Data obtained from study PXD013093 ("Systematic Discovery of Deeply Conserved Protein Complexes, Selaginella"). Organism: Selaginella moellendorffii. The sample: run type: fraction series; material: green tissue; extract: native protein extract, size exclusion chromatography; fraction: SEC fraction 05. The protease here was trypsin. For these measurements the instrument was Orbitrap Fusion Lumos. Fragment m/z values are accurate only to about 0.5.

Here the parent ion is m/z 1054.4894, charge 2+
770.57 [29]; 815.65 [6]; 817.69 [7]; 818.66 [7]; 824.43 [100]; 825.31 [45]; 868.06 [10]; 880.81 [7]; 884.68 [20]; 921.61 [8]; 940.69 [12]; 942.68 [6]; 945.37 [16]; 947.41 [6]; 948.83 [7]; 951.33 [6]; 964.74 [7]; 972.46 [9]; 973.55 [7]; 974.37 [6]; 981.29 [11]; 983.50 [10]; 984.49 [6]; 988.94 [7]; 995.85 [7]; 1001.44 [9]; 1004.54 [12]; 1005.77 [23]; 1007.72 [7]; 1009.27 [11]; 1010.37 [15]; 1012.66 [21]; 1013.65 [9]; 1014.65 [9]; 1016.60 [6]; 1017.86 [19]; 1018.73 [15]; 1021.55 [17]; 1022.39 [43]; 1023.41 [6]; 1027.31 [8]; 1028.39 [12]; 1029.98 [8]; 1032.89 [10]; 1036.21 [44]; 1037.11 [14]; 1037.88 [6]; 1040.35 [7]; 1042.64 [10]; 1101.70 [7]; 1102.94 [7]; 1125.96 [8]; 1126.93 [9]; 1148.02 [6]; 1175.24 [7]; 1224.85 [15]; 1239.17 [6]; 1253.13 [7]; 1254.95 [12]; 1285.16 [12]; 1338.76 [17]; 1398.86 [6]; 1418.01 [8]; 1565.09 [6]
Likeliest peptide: GNADDAFYELQNPEQQIR 90%
Calculated monoisotopic mass: 2106.9607 Da
Mass error: +1.7 ppm
Cleavages seen: 7 of 17
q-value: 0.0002
Peak assignments: 770.57 (y6); 884.68 (y7); 983.50 (b9); 984.49 (b9 13C); 1012.66 (y8); 1013.65 (y8 13C); 1254.95 (y10); 1338.76 (b12); 1418.01 (y11); 1565.09 (y12)